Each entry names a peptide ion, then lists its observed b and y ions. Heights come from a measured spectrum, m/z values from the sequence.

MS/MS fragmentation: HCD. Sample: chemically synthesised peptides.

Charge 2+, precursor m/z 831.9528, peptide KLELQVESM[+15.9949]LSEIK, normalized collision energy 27
147.113	445 "y1",
242.186	237 "b2",
260.197	414 "y2",
371.229	214 "b3",
476.271	250 "y4",
612.372	322 "b5",
823.423	999 "y7",
952.466	355 "y8",
1051.534	341 "y9",
1179.593	487 "y10",
1292.677	362 "y11",
1403.709	318 "b12",
1421.719	360 "y12"

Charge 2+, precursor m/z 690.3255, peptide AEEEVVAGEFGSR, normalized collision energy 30
175.119	163 "y1",
201.087	421 "b2",
262.151	58 "y2",
319.172	56 "y3",
330.130	235 "b3",
459.172	299 "b4",
466.241	167 "y4",
558.241	219 "b5",
595.283	126 "y5",
652.305	674 "y6",
657.309	89 "b6",
723.342	999 "y7",
822.410	895 "y8",
921.479	353 "y9",
1050.521	157 "y10",
1179.564	123 "y11"

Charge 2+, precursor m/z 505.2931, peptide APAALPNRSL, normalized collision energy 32
132.102	4 "y1",
169.097	259 "b2",
219.134	5 "y2",
240.134	344 "b3",
293.669	27 "y5^2",
311.171	195 "b4",
350.211	11 "y6^2",
375.235	11 "y3",
424.255	70 "b5",
469.775	202 "y9^2",
489.278	22 "y4",
586.331	999 "y5",
699.415	251 "y6",
770.452	359 "y7",
841.489	451 "y8",
938.542	38 "y9"

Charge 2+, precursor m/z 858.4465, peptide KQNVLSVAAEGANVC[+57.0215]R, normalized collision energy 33
175.119	155 "y1",
257.161	107 "b2",
335.150	54 "y2",
371.204	92 "b3",
470.272	107 "b4",
583.356	128 "b5",
670.388	59 "b6",
676.320	308 "y6",
794.399	47 "y15^2",
805.362	196 "y7",
876.399	350 "y8",
947.436	784 "y9",
1046.505	384 "y10",
1133.537	999 "y11",
1246.621	844 "y12",
1345.689	184 "y13",
1459.732	455 "y14",
1587.791	52 "y15"

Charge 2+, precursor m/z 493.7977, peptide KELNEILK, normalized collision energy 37
147.113	999 "y1",
258.145	149 "b2",
260.197	706 "y2",
307.661	22 "b5^2",
371.229	168 "b3",
373.281	255 "y3",
485.272	187 "b4",
502.324	133 "y4",
614.314	561 "b5",
616.366	211 "y5",
727.398	255 "b6",
729.451	506 "y6",
840.483	125 "b7",
858.493	526 "y7"

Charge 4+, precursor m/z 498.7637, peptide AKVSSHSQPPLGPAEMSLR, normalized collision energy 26
175.119	43 "y1",
200.139	19 "b2",
253.641	24 "y4^2",
288.203	33 "y2",
299.208	5 "b3",
318.163	5 "y5^2",
340.514	5 "b10^3",
375.235	239 "y3",
378.208	4 "b11^3",
397.216	29 "b12^3",
402.208	330 "y7^2",
413.214	85 "b8^2",
429.567	14 "b13^3",
430.718	85 "y8^2",
453.246	31 "b14^3",
461.741	255 "b9^2",
496.260	28 "b15^3",
506.276	353 "y4",
510.267	104 "b10^2",
566.809	114 "b11^2",
584.313	23 "y11^2",
595.320	999 "b12^2",
610.331	6 "b6",
635.318	420 "y5",
643.846	25 "b13^2",
679.365	104 "b14^2",
697.363	6 "b7",
706.355	270 "y6",
743.886	76 "b15^2",
803.408	54 "y7",
825.421	63 "b8",
860.429	58 "y8",
1132.611	17 "b11",
1189.632	13 "b12"

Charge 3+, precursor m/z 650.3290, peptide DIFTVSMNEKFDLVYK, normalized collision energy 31
147.113	447 "y1",
205.126	83 "y3^2",
229.118	999 "b2",
310.176	637 "y2",
376.187	94 "b3",
578.306	380 "y9^2",
643.826	112 "y10^2",
687.342	872 "y11^2",
736.876	571 "y12^2",
784.424	252 "y6",
787.400	646 "y13^2",
860.934	905 "y14^2",
912.519	127 "y7",
1155.604	243 "y9",
1373.677	252 "y11"

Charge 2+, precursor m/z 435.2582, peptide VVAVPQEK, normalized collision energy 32
147.113	133 "y1",
199.144	298 "b2",
270.181	125 "b3",
276.155	70 "y2",
404.214	25 "y3",
501.267	999 "y4",
600.335	98 "y5",
671.372	480 "y6",
770.441	69 "y7"

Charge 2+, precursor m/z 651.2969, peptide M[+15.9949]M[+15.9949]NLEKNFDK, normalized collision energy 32
147.113	897 "y1",
262.140	828 "y2",
295.078	695 "b2",
326.177	24 "y5^2",
409.121	284 "b3",
409.208	455 "y3",
447.240	33 "y7^2",
504.261	199 "y8^2",
522.205	306 "b4",
523.251	870 "y4",
577.779	244 "y9^2",
779.343	71 "b6",
780.389	848 "y6",
893.473	490 "y7",
1007.516	999 "y8",
1040.454	95 "b8",
1154.551	96 "y9",
1155.481	183 "b9"

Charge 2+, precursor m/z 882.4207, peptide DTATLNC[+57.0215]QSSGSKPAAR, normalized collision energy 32
175.119	149 "y1",
217.082	141 "b2",
246.156	81 "y2",
288.119	146 "b3",
317.193	65 "y3",
389.167	312 "b4",
414.246	999 "y4",
502.251	74 "b5",
542.341	124 "y5",
574.777	88 "y11^2",
616.294	40 "b6",
629.373	95 "y6",
631.799	216 "y12^2",
686.394	270 "y7",
688.341	213 "y13^2",
738.865	315 "y14^2",
773.426	312 "y8",
774.383	168 "y15^2",
776.324	87 "b7",
824.907	143 "y16^2",
860.458	603 "y9",
988.517	404 "y10",
1148.548	543 "y11",
1262.591	851 "y12",
1375.675	281 "y13",
1476.722	91 "y14"